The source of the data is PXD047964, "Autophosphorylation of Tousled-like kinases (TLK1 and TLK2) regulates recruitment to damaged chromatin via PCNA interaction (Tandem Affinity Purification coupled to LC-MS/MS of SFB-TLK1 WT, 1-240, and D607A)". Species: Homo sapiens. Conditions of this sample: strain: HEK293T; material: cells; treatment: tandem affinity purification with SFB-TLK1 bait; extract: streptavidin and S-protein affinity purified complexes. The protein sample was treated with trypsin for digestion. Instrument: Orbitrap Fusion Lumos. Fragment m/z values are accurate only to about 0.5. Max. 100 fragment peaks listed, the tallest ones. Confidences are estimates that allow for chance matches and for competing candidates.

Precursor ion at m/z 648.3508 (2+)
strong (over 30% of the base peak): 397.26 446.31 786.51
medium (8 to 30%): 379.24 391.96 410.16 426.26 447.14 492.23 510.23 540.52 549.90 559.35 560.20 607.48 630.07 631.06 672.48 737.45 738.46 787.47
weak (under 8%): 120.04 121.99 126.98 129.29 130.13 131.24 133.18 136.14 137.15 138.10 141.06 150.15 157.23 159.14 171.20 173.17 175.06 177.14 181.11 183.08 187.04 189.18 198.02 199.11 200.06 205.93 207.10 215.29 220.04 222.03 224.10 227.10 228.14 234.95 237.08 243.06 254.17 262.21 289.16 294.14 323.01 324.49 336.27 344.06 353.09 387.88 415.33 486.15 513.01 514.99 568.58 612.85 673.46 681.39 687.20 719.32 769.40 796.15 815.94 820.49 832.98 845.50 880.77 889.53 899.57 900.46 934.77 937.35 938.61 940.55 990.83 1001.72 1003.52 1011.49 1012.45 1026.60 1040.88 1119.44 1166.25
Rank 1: (-17.03)-QSPTLNLLPSSR
Confidence: confident, 99%
PTMs: cyclisation to pyroglutamate on the N-terminus | Elemental formula: C56H94N16O19 | Bond coverage: 8 of 11 | Source protein: Ubinuclein-2 (UBN2, Q6ZU65) | Species: Homo sapiens | Residues the ladder does not order: Q1-S2, P3-T4, P9-S10
Annotation: y4 at 446.31; y7 at 786.51; b4 at 397.26; y5 at 559.35; b7 at 737.45; b5 at 510.23; y7 isotope at 787.47; b5-H2O at 492.23; y4 isotope at 447.14; b4-H2O at 379.24; y6 at 672.48; b7 isotope at 738.46; b6-NH3 at 607.48; y10-H2O++ at 540.52; b2 at 199.11; y6 isotope at 673.46; a2 at 171.20; y7-NH3 at 769.40; b2-H2O at 181.11; y2 at 262.21; y8 at 899.57; y1 at 175.06; y1-H2O at 157.23